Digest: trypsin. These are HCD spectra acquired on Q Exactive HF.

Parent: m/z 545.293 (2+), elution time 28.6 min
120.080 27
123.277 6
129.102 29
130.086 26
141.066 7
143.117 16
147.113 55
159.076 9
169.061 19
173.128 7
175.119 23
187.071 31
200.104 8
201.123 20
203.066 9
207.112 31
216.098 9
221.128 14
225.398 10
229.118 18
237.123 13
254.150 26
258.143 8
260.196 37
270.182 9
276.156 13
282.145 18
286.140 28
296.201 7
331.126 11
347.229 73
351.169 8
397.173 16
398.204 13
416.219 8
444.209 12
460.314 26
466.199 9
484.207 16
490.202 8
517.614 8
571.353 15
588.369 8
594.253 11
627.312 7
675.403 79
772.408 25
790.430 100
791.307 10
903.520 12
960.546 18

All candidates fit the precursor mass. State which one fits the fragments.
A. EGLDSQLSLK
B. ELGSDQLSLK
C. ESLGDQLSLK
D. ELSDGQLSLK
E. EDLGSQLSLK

EGLDSQLSLK, option A. Number of matched b and y ions: 10 for A, 7 for B, 6 for C, 6 for D and 7 for E.

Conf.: 0.99
Annotation: 129.10 (y1-H2O) | 130.09 (y1-NH3) | 147.11 (y1) | 159.08 (a2) | 169.06 (b2-H2O) | 173.13 (internal LS-CO) | 187.07 (b2) | 201.12 (internal LS) | 203.07 (internal DS) | 216.10 (internal SQ) | 229.12 (internal LD) | 260.20 (y2) | 282.15 (b3-H2O) | 286.14 (internal GLD) | 331.13 (internal DSQ) | 347.23 (y3) | 397.17 (b4-H2O) | 444.21 (internal LDSQ) | 460.31 (y4) | 484.21 (b5-H2O) | 571.35 (y5-NH3) | 588.37 (y5) | 675.40 (y6) | 772.41 (y7-H2O) | 790.43 (y7) | 903.52 (y8) | 960.55 (y9)